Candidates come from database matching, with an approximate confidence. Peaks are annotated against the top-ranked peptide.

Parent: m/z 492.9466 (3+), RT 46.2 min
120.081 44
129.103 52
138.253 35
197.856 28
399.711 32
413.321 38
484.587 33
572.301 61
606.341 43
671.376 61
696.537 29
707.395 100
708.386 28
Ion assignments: {"y6": 606.341, "y7": 707.395, "b5": 572.301, "b6": 671.376, "y1-H2O": 129.103}
Rank 1: SKQDLVVTGTTSIK (90%)
Elemental formula: C63H113N17O23
Monoisotopic mass: 1475.8195 Da
Precursor mass error: -1.0 ppm
Matched intensity: 54%
Bonds covered: 4 of 13
Order not fixed by the main ion series: S1-L5, G9-K14

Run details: The study covers Vibrio anguillarum and Elsinorevirus NO16. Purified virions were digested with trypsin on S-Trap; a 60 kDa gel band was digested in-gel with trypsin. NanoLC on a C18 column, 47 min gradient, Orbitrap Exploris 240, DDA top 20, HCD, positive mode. Recorded for this sample: material: SDS-PAGE gel band (60 kDa) of purified phage preparation; extract: in-gel trypsin digestion. Digestion enzyme: trypsin. MS2 spectra: HCD, acquired on Orbitrap Exploris 240.